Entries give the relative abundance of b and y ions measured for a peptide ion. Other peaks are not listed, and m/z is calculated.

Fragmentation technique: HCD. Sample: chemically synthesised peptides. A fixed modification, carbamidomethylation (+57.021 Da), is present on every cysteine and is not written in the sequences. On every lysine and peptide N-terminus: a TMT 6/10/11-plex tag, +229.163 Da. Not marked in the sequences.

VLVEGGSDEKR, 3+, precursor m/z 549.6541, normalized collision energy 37
175.119	100	y1
266.692	45	y2 2+
329.239	25	b1
331.213	47	y3 2+
442.323	27	b2
489.264	43	y7 2+
541.391	25	b3
603.320	9	y9 2+
659.862	41	y10 2+
670.434	20	b4
736.922	22	b10 2+
977.521	10	y7
986.536	15	b8
1106.564	12	y8
1115.578	15	b9

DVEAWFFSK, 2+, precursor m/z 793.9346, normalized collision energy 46
345.197	100	b1
376.276	16	y1
444.266	29	b2
463.308	17	y2
572.305	4	y7 2+
573.308	71	b3
610.376	10	y3
644.345	40	b4
757.445	6	y4
830.425	8	b5
943.524	2	y5
977.493	3	b6

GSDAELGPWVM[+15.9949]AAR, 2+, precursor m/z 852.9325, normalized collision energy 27
175.119	25	y1
246.156	3	y2
287.192	8	b1
317.193	6	y3
374.224	7	b2
464.229	5	y4
489.251	100	b3
560.288	11	b4
563.297	3	y5
689.330	37	b5
802.414	35	b6
846.429	8	y7
859.436	29	b7
903.451	17	y8
1016.535	11	y9
1142.568	7	b9
1216.614	32	y11
1241.636	10	b10
1331.641	3	y12
1530.746	4	b13

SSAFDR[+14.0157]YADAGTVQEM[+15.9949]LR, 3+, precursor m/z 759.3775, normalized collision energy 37
175.119	35	y1
288.203	11	y2
317.202	9	b1
404.234	6	b2
435.238	3	y3
454.245	14	b6 2+
475.271	16	b3
535.777	2	b7 2+
564.281	2	y4
571.296	4	b8 2+
622.340	12	b4
628.809	100	b9 2+
664.328	3	b10 2+
685.324	1	y12 2+
692.340	3	y5
692.838	8	b11 2+
737.367	43	b5
743.362	31	b12 2+
770.383	5	y13 2+
791.408	1	y6
792.896	17	b13 2+
856.926	18	b14 2+
892.456	1	y7
921.447	15	b15 2+
949.477	5	y8
994.965	2	b16 2+
1020.514	10	y9
1135.541	2	y10
1206.578	1	y11
1584.786	1	b13

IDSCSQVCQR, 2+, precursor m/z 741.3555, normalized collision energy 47
175.119	100	y1
303.178	25	y2
343.254	42	b1
458.281	96	b2
463.208	16	y3
545.313	30	b3
562.277	7	y4
705.344	45	b4
777.367	12	y6
792.376	35	b5
920.435	34	b6
937.398	6	y7
1024.430	59	y8
1139.457	7	y9

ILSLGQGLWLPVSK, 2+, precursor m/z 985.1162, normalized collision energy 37
343.254	29	b1
376.276	13	y1
456.338	24	b2
463.308	26	y2
543.370	28	b3
562.376	3	y3
656.454	14	b4
659.429	100	y4
713.476	11	b5
772.513	22	y5
841.534	13	b6
898.556	22	b7
958.592	13	y6
1011.640	30	b8
1071.676	3	y7
1128.698	8	y8
1197.719	19	b9
1256.756	2	y9
1310.803	16	b10
1313.778	8	y10
1426.862	2	y11
1506.925	1	b12
1513.894	4	y12
1626.978	3	y13

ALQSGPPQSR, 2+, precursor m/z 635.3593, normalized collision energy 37
175.119	57	y1
262.151	10	y2
301.207	54	b1
414.291	39	b2
487.262	5	y4
542.350	33	b3
584.315	22	y5
629.382	27	b4
641.337	23	y6
686.403	100	b5
728.369	39	y7
856.427	36	y8
969.511	47	y9
1008.568	12	b8

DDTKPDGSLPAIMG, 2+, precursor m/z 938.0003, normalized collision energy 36
207.080	7	y2
320.164	4	y3
345.197	9	b1
460.224	20	b2
488.254	10	y5
561.272	3	b3
594.319	7	b7 2+
637.835	64	b8 2+
694.377	80	b9 2+
742.904	36	b10 2+
778.422	100	b11 2+
834.964	18	b12 2+
918.530	15	b4
1130.609	10	b6
1187.631	3	b7
1274.663	10	b8
1387.747	9	b9

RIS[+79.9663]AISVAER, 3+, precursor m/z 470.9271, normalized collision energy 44
175.119	100	y1
193.639	75	b1 2+
250.181	5	b2 2+
304.162	8	y2
333.681	3	b3 2+
375.199	34	y3
386.271	18	b1
474.267	20	y4
499.355	3	b2
561.299	73	y5
674.383	13	y6
745.420	8	y7

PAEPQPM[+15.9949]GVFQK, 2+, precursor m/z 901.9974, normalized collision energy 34
327.223	1	b1
376.276	24	y1
398.260	32	b2
504.334	15	y2
526.294	6	y7 2+
527.303	100	b3
624.355	7	b4
638.850	1	y9 2+
651.403	21	y3
750.471	3	y4
752.414	30	b5
807.493	11	y5
849.467	3	b6
1051.581	8	y7
1152.592	2	b9
1276.692	6	y9
1427.719	1	b11